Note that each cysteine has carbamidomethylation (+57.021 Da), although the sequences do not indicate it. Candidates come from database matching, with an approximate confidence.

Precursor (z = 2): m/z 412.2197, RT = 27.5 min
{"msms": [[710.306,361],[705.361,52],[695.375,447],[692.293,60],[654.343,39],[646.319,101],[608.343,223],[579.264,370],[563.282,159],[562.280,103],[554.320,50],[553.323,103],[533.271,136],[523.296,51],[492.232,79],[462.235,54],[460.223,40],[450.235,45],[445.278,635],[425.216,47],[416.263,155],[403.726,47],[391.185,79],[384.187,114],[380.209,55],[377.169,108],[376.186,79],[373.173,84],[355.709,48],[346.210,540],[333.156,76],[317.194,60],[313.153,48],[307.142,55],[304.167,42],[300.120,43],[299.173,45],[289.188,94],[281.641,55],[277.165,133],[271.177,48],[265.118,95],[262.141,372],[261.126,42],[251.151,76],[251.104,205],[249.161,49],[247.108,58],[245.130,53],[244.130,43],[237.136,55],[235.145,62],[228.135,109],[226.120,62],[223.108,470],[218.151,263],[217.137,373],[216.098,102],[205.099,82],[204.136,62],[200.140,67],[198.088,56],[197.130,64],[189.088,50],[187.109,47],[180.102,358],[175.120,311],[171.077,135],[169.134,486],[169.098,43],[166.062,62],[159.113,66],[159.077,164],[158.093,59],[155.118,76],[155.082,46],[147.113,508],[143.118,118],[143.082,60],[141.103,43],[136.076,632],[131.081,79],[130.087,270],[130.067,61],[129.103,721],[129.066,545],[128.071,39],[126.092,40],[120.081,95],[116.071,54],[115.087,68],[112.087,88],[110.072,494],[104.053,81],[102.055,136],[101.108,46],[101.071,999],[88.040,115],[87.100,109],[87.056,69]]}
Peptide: GASYVGAAK, confident, 99%
Modified residues: none
Molecular formula: C36H58N10O12
Monoisotopic mass: 822.4236 Da
Backbone bonds with an ion: 7 of 8
Order not fixed by the main ion series: G1-A2
Identified fragments: 101.071 = a2; 129.103 = y1-H2O; 445.278 = y5; 136.076 = imm. Y; 129.066 = b2; 346.210 = y4; 147.113 = y1; 695.375 = y7; 130.087 = y1-NH3; 218.151 = y2; 608.343 = y6; 228.135 = internal-VGA; 216.098 = b3; 289.188 = y3; 200.140 = y2-H2O; 198.088 = b3-H2O; 271.177 = y3-H2O; 101.108 = imm. K; 299.173 = internal-VGAA; 460.223 = b5-H2O

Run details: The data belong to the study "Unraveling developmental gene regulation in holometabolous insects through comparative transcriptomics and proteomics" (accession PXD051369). Derived from Bombyx mori. Experimental condition: material: whole animal; time: pupa, day 3 post-pupation; stage: pupa. The proteins were cleaved with trypsin. Spectra from Orbitrap Exploris 480, fragmentation method HCD.